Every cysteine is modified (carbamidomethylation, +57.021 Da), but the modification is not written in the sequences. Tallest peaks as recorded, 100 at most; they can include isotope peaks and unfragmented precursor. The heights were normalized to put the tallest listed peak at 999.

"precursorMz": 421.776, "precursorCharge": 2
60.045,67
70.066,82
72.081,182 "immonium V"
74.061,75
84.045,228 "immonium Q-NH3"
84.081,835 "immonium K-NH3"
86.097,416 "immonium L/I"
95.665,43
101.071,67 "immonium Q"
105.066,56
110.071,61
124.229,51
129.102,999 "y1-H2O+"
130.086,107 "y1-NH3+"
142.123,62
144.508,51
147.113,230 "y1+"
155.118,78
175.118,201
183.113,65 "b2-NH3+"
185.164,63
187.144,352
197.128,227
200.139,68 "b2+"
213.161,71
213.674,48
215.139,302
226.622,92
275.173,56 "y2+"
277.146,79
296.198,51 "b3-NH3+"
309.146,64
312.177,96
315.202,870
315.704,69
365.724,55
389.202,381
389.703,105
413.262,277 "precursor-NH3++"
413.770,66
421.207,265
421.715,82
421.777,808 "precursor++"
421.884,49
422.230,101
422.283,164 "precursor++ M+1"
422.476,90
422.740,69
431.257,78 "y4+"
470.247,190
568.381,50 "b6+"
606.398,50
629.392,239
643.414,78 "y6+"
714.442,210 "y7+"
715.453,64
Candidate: KALVGVQK - 0.99
Mods: none; Chemical formula: C38H71N11O10; Intensity explained: 50%; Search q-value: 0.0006; Species: Psylliodes chrysocephalus; Precursor neutral mass: 841.537 Da; Residues whose order the peaks leave open: L3-V4, G5-V6

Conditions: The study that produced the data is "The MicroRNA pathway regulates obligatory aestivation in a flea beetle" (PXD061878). The sample was prepared from Psylliodes chrysocephalus. The sample: material: whole body, adult females (pool of 4). Enzymatic digestion was performed using trypsin. The spectra come from Q Exactive, and fragmentation was by HCD.